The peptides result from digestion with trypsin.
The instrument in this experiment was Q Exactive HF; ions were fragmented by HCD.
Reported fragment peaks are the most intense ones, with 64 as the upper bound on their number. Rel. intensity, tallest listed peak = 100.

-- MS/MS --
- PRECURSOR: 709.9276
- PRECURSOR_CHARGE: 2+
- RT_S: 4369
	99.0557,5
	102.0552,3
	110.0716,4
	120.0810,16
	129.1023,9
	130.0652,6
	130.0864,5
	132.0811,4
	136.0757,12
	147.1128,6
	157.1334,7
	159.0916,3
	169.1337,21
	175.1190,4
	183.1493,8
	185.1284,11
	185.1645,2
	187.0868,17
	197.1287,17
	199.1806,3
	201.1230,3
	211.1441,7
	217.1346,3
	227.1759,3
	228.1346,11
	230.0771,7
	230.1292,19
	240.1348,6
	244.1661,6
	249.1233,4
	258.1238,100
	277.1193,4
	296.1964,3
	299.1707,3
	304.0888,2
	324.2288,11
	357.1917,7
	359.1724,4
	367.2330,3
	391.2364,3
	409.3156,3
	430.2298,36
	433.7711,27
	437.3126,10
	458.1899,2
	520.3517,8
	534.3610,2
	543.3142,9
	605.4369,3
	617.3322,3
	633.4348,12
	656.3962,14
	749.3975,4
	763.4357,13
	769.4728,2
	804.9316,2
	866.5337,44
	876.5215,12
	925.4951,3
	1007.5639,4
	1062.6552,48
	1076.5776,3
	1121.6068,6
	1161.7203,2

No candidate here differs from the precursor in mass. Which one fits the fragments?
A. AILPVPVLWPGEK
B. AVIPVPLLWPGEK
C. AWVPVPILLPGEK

Candidate C, AWVPVPILLPGEK.

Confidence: 99%
Fragment matches: 258.12 [b2]; 1062.66 [y10]; 866.53 [y8]; 430.23 [y4]; 433.77 [y8++]; 169.13 [int. VP-CO]; 230.13 [a2]; 197.13 [int. VP]; 656.40 [y6]; 633.43 [int. PVPILL]; 324.23 [int. PIL]; 437.31 [int. PILL]; 129.10 [y1-H2O]; 543.31 [y5]; 183.15 [int. PI-CO]; 520.35 [int. PVPIL]; 211.14 [int. PI]; 357.19 [b3]; 147.11 [y1]; 130.09 [y1-NH3]; 199.18 [int. IL-CO]; 102.06 [immonium E]; 296.20 [int. VPV]; 227.18 [int. IL]; 159.09 [immonium W]; 1161.72 [y11]; 534.36 [int. PILLP]; 769.47 [y7]
Likely interfering peptide: LALNMISTALMIK/2 at m/z 709.91, with 185.13 [b2]; 391.24 [y3]; 763.44 [y7]; 876.52 [y8]; 1007.56 [y9]; 1121.61 [y10]